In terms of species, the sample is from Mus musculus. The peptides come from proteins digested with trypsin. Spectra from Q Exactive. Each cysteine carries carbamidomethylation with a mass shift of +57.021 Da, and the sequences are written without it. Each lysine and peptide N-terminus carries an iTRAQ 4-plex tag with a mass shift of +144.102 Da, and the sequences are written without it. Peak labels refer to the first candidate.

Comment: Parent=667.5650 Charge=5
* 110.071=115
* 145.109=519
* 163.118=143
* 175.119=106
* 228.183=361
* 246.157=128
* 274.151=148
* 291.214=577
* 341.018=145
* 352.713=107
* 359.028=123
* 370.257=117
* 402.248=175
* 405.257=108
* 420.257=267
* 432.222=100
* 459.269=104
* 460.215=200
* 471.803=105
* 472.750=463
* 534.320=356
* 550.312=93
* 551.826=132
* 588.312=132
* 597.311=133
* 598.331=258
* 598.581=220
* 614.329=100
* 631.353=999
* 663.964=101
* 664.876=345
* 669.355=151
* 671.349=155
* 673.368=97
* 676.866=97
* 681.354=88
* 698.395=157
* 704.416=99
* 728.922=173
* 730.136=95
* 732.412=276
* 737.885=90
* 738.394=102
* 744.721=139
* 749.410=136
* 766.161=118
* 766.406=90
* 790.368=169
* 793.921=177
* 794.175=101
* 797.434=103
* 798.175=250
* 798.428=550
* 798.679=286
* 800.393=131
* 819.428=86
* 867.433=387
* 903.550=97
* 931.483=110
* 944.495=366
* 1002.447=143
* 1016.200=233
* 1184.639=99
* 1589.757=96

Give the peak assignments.
y1 +K (291.214); y2 +E (420.257); y4 +PN (631.353); y5 +K (903.550); y7^2 +AQ (551.826); y9^2 +PE (664.876); y10^3 +K (534.320); y16^3 (797.434); b1 +E (274.151); b3 +GE (460.215); b4 +K (732.412); b6 +PD (944.495); b6^2 (472.750); b8^2 +EK (673.368); b9^2 +E (737.885); b12^2 +SGD (867.433); b13^3 +K (669.355); b15^3 +PE (744.721); y2-H2O (402.248); y4-NH3 (614.329); a1 (246.157); a3 (432.222); a4 (704.416); p-H2O^5 (663.964); KP internal (370.257); GEK internal (459.269); PEAQK internal (698.395); whole tag (145.109)

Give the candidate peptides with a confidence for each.
EGEKPDEKESGDKPEAQKPNEK (high)

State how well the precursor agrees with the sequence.
Computed m/z 667.5631, giving +2.9 ppm error.

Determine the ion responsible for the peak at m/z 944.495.
m/z 944.495 corresponds to b6, i.e. the first 6 residues (EGEKPD), charge 1+.